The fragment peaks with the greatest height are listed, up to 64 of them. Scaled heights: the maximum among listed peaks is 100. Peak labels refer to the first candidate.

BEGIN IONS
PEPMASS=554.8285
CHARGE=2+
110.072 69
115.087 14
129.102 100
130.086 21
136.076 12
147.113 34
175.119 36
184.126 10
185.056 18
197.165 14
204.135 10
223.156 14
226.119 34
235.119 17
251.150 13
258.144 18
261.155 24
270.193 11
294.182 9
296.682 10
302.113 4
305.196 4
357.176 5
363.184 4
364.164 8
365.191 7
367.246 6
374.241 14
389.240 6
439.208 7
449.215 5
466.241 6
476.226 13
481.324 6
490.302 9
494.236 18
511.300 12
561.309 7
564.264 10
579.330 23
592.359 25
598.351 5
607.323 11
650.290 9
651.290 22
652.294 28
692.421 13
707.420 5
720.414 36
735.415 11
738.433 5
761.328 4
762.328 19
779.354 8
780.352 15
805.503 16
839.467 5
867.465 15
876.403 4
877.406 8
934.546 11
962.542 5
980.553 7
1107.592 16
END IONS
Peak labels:
147.113	y1 +K
204.135	y2 +G
261.155	y3 +G
374.241	y4 +I
511.300	y5 +H
738.433	y7 +NI
867.465	y8 +E
980.553	y9 +I
598.351	b5
735.415	b6 +H
962.542	b9 +IGG
129.102	y1-H2O
130.086	y1-NH3
707.420	a6
934.546	a9
357.176	IEN internal
365.191	NIH internal
494.236	ENIH internal
110.072	imm. H
Interpretation: KIENIHIGGK
Confidence: high, 99%
Other contenders: none found
PTMs: none; Calculated monoisotopic mass: 1107.6400 Da; Precursor mass error: +2.2 ppm; Intensity explained: 39%; Cleavages seen: 8 of 9; Source protein: AP-3 complex subunit beta-1 (Ap3b1, Q9Z1T1); Protein's organism: Mus musculus; Order not shown by the fragments: N4-I5

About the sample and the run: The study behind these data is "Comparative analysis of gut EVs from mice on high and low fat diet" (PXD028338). The sample analysed here came from Mus musculus. Protein cleavage by trypsin. Acquisition was done on Q Exactive HF.